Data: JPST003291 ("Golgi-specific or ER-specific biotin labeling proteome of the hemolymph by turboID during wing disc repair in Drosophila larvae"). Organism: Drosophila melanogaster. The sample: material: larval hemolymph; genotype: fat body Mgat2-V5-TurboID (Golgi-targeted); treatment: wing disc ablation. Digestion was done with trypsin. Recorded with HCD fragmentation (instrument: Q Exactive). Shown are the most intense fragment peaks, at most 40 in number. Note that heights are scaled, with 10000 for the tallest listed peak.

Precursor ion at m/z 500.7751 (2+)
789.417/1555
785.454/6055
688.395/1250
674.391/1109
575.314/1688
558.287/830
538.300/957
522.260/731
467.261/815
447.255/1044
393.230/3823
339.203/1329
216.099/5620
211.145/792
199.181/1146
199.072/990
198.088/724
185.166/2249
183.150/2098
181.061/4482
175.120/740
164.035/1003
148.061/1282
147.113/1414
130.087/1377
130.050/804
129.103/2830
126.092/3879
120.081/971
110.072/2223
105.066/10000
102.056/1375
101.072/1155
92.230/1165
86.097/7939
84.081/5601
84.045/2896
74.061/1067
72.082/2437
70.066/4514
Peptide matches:
1. SQPLQQATK - secure
Elemental formula: C42H73N13O15
Mass error: +0.7 ppm
Cleavages seen: 5 of 8
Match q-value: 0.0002
Residues whose order the peaks leave open: S1-Q2, Q6-T8
What each peak is:
- 147.113: y1
- 447.255: y4
- 575.314: y5
- 688.395: y6
- 785.454: y7
- 393.230: y7++
- 216.099: b2
- 129.103: y1-H2O
- 130.087: y1-NH3
- 558.287: y5-NH3
- 198.088: b2-H2O
- 199.072: b2-NH3
- 339.203: internal QPL
- 467.261: internal QPLQ
- 538.300: internal PLQQA
- 70.066: P immonium
- 74.061: T immonium
- 84.045: Q-NH3 immonium
- 84.081: K-NH3 immonium
- 86.097: L/I immonium
- 101.072: Q immonium